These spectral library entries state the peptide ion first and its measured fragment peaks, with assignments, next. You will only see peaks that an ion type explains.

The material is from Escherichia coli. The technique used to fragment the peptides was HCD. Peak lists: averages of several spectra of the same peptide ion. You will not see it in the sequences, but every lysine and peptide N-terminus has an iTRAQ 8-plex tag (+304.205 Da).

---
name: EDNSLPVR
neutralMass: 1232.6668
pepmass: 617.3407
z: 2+
mz: [158.093, 169.134, 175.120, 197.130, 305.211, 354.215, 371.242, 434.254, 549.281, 663.326, 685.403, 732.346, 750.359, 800.430, 863.443]
intensity: [13, 27, 100, 22, 14, 65, 37, 74, 36, 14, 63, 14, 29, 28, 23]
label: ["y1-NH3", "int(PV-CO)", "y1", "int(PV)", "tag ion", "y3-NH3", "y3", "b1", "b2", "b3", "y6", "b4-H2O", "b4", "y7", "b5"]
Certainty: 0.99

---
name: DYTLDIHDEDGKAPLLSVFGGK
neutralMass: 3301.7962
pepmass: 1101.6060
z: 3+
mz: [110.072, 305.211, 420.239, 451.319, 508.339, 565.362, 583.304, 684.351, 712.433, 797.432, 891.558, 898.532, 912.464, 1025.548, 1041.533, 1221.754, 1277.631, 1292.789, 1521.697]
intensity: [25, 33, 100, 26, 15, 33, 24, 19, 39, 17, 41, 32, 88, 30, 15, 40, 17, 15, 32]
label: ["immonium H", "tag ion", "b1", "y1", "y2", "y3", "b2", "b3", "y4", "b4", "y12²⁺", "y6", "b5", "b6", "b13²⁺", "y9", "b8", "y10", "b10"]
Certainty: 0.99

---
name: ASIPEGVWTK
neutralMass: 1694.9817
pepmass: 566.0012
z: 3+
mz: [159.092, 199.108, 227.104, 284.125, 305.211, 361.214, 376.248, 445.270, 451.317, 463.281, 548.372, 552.366, 558.355, 576.366, 738.446, 859.484, 958.553]
intensity: [100, 16, 26, 38, 17, 9, 33, 29, 64, 50, 18, 47, 29, 61, 24, 28, 13]
label: ["immonium W", "int(PE-CO)", "int(PE)", "int(PEG)", "tag ion", "y3-NH3²⁺", "b1", "b2-H2O", "y1", "b2", "a3", "y2", "b3-H2O", "b3", "y3", "b6", "b7"]
Certainty: 0.99

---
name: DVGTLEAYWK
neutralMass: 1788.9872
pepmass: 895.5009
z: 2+
mz: [136.076, 159.092, 305.211, 420.238, 451.317, 519.308, 576.328, 637.397, 659.367, 677.378, 790.462, 800.463, 871.501, 919.506, 990.543, 1125.609, 1153.609, 1271.693]
intensity: [18, 31, 14, 100, 47, 19, 13, 19, 11, 18, 13, 11, 8, 25, 28, 7, 20, 8]
label: ["immonium Y", "immonium W", "tag ion", "b1", "y1", "b2", "b3", "y2", "b4-H2O", "b4", "b5", "y3", "y4", "b6", "b7", "a8", "b8", "y8"]
Certainty: 0.99

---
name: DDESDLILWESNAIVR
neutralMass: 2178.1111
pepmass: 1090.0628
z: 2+
mz: [175.120, 420.240, 535.268, 659.391, 664.312, 788.435, 866.372, 974.512, 979.456, 1081.067, 1081.566, 1087.601, 1092.544, 1200.686, 1205.636, 1313.773, 1515.835, 1644.880, 1759.901, 1760.899]
intensity: [71, 83, 100, 34, 30, 23, 70, 40, 41, 25, 39, 48, 62, 21, 35, 42, 22, 33, 26, 31]
label: ["y1", "b1", "b2", "y6", "b3", "y7", "b5", "y8", "b6", "prec-H2O²⁺", "prec-NH3²⁺", "y9", "b7", "y10", "b8", "y11", "y13", "y14", "y15", "y15 13C"]
Certainty: 0.99